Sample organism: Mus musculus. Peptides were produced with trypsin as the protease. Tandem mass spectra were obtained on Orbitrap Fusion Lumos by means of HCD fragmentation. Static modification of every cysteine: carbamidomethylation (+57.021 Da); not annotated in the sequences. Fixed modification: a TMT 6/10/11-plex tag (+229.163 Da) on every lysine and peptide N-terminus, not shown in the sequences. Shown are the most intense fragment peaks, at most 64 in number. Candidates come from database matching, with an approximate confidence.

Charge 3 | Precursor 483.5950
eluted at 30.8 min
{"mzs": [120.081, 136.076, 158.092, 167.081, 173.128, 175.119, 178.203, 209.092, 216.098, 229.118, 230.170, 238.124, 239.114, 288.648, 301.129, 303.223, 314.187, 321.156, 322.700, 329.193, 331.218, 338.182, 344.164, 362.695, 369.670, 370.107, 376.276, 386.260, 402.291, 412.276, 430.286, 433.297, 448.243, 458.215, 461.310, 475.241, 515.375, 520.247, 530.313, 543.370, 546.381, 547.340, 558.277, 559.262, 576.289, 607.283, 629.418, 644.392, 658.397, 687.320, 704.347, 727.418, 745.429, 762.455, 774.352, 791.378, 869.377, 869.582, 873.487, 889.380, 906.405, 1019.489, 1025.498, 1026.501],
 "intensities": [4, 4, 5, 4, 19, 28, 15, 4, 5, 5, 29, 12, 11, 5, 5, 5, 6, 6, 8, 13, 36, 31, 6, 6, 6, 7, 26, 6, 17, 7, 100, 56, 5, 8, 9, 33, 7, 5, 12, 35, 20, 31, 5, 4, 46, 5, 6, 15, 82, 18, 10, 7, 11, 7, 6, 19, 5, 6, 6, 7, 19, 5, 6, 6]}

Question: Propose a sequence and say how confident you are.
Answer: TVIDSQTHYR (0.99)

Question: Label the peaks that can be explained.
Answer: 136.076 [Imm-Y], 158.092 [y1-NH3], 175.119 [y1], 216.098 [internal SQ], 229.118 [internal ID], 230.170 [tag ion], 238.124 [y3 2+], 239.114 [internal TH], 288.648 [y4 2+], 301.129 [internal HY], 303.223 [a1], 321.156 [y2-NH3], 331.218 [b1], 338.182 [y2], 344.164 [y5-NH3 2+], 402.291 [a2], 412.276 [b2-H2O], 430.286 [b2], 458.215 [y3-NH3], 475.241 [y3], 515.375 [a3], 543.370 [b3], 558.277 [y4-H2O], 559.262 [y4-NH3], 576.289 [y4], 658.397 [b4], 687.320 [y5-NH3], 704.347 [y5], 727.418 [b5-H2O], 745.429 [b5], 774.352 [y6-NH3], 791.378 [y6], 873.487 [b6], 889.380 [y7-NH3], 906.405 [y7], 1019.489 [y8]

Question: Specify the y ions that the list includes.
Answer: y1, y2, y3, y4, y5, y6, y7 and y8.

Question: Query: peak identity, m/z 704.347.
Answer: The peak at m/z 704.347 is y5: the last 5 residues (QTHYR), charge 1+.

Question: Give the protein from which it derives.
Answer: Transmembrane emp24 domain-containing protein 3 (Tmed3, Q78IS1), residues 157 to 166.

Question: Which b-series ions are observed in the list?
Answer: b1, b2, b3, b4, b5 and b6.